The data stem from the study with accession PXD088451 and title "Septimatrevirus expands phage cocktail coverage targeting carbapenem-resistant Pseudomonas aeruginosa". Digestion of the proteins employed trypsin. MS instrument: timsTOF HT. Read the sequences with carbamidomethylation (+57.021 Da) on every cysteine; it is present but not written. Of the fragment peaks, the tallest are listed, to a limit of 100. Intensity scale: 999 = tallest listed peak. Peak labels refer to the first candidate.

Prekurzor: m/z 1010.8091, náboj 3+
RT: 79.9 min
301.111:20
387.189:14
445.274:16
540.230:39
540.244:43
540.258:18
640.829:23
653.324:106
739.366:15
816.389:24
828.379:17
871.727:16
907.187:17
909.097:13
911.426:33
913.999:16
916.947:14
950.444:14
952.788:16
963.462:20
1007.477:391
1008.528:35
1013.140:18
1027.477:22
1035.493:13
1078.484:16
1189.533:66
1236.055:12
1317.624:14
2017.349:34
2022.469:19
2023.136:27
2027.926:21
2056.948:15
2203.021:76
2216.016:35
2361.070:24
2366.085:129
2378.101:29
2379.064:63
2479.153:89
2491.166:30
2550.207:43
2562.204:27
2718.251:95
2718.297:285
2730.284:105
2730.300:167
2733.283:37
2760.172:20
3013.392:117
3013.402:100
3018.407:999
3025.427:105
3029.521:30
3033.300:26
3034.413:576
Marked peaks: y(4) 445.274, y(19) 2203.021, y(20) 2366.085, y(21) 2479.153, y(22) 2562.204, y(24) 2730.284, b(4) 301.111, b(9) 828.379, b(23)^2+ 1236.055
Possible identities:
1) GGGEPAT[-18.0106]IYFDNSQTGWYLGMDKDGQLK (very low)
Precursor neutral mass: 3029.405 Da